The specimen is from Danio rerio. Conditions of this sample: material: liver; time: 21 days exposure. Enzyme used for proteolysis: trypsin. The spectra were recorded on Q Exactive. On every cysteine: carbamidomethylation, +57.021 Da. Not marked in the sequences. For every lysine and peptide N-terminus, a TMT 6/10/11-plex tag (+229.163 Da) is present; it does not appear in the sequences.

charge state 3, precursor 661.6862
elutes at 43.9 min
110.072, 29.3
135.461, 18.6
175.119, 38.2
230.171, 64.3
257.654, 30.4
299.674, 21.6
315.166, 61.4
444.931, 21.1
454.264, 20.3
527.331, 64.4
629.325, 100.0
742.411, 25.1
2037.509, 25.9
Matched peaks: [(175.119, "y(1)+"), (527.331, "y(5)+"), (257.654, "b(2)++"), (629.325, "b(3)+"), (315.166, "b(3)++"), (742.411, "b(4)+"), (110.072, "imm(H)"), (230.171, "intact tag")]
Proposed peptide: FHDLIQDEQTPAALR - 90%
Mods: only the fixed ones
Precursor mass error: -2.9 ppm
Matched intensity: 79%
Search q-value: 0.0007
Species: Danio rerio
Observed mass: 1982.037 Da